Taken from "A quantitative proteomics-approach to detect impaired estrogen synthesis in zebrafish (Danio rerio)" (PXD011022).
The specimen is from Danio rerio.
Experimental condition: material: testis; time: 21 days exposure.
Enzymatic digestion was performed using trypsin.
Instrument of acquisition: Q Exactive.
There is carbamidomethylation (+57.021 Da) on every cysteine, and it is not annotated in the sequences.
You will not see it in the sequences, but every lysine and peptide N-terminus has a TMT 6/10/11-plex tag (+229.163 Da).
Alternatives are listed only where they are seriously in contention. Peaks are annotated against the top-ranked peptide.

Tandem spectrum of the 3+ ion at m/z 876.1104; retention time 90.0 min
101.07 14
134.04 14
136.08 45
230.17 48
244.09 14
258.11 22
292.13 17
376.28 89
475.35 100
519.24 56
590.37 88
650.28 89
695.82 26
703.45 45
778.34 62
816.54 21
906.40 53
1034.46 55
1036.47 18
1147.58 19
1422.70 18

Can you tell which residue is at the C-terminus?
K = lysine.

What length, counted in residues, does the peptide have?
It contains 17 residues.

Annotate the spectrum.
376.28	y1 +K
475.35	y2 +V
590.37	y3 +D
703.45	y4 +L
816.54	y5 +L
519.24	b2 +EC
650.28	b3 +M
778.34	b4 +Q
906.40	b5 +Q
1034.46	b6 +Q
244.09	internal NE
258.11	internal QE
292.13	internal YQ
101.07	Imm-Q
136.08	Imm-Y
230.17	tag ion

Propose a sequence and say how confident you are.
ECMQQQLNEYQELLDVK
Reliability: 0.99

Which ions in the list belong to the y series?
y1, y2, y3, y4 and y5.